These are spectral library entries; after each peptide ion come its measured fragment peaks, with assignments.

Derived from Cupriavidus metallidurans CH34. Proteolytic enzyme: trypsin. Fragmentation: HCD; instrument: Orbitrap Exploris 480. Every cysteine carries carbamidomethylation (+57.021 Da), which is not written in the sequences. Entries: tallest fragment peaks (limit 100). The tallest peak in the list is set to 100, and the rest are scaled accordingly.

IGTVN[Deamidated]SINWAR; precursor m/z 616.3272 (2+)
129.102;16%
130.065;11%
130.086;3%
131.082;3% GT-CO internal
132.081;6%
136.075;13%
141.102;4%
143.118;7% a2
144.081;8%
147.113;7%
155.118;8%
158.092;4% y1-NH3
159.076;9% GT internal
159.092;29% imm(W)
169.097;2%
170.060;19%
171.093;4%
171.112;23% b2
173.092;3%
173.128;22% TV-CO internal
175.119;30% y1
183.113;4% TV-H2O internal
183.149;5%
185.128;4%
186.087;3%
186.124;3%
187.088;2%
187.145;8%
197.129;3%
201.123;10% TV internal
211.144;6%
212.139;11%
214.086;2%
215.140;4%
216.101;14%
223.154;4%
225.101;5%
226.155;7%
227.138;3%
228.134;5% IN internal
240.135;7%
242.150;4%
244.165;4% a3
246.155;3% y2
253.096;3%
254.150;24% b3-H2O
262.151;3%
271.107;3%
272.161;20% b3
288.133;5%
298.135;2%
299.103;5%
316.128;6%
325.225;13%
353.221;4% b4-H2O
415.208;2% y3-NH3
428.146;3%
432.239;6% y3
480.750;3% y8(2+)
529.252;3% y4-NH3
543.321;5%
546.280;12% y4
569.352;3%
585.376;15%
586.377;21%
599.330;4%
659.362;10% y5
676.336;3%
714.413;4%
716.424;3%
746.394;40% y6
763.358;2%
785.454;4%
786.455;11%
799.428;4%
815.414;2%
816.398;4%
817.424;3%
843.421;6%
844.396;10% y7-NH3
861.421;100% y7
861.634;4%
892.410;3%
897.482;3%
898.489;5%
914.495;6%
915.499;16%
916.501;23%
917.487;4%
946.516;3%
960.485;19% y8
1001.532;3%
1020.461;3%
1027.539;4%
1043.527;3% y9-H2O
1044.530;7%
1045.540;14%
1061.541;4% y9
1100.539;6% y10-H2O
1118.557;22% y10
Confidence in the match: 0.99